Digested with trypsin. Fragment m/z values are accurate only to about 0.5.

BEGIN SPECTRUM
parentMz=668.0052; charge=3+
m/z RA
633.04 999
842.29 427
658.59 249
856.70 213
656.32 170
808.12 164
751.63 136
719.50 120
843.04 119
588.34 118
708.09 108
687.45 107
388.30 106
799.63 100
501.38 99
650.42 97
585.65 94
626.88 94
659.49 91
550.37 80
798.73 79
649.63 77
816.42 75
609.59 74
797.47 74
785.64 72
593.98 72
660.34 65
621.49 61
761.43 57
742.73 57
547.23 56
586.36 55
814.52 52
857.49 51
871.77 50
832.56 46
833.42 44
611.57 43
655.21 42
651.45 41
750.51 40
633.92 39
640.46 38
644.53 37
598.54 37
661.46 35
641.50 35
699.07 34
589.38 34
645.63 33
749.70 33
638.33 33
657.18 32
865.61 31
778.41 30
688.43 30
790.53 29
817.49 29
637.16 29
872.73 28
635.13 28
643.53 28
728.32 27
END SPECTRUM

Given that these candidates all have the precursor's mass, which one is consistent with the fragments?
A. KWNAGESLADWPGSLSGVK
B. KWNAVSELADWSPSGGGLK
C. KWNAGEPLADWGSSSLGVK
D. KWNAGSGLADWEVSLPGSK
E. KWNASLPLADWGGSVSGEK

Candidate D: KWNAGSGLADWEVSLPGSK.

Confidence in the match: 0.99
Marked peaks: 388.30 y4, 501.38 y5 +L, 588.34 y6 +S, 687.45 y7 +V, 816.42 y8 +E, 814.52 b8, 658.59 b12++, 708.09 b13++ +V, 751.63 b14++ +S, 808.12 b15++ +L, 856.70 b16++ +P, 550.37 y10-H2O++, 797.47 b8-NH3, 589.38 y6 13C, 688.43 y7 13C, 817.49 y8 13C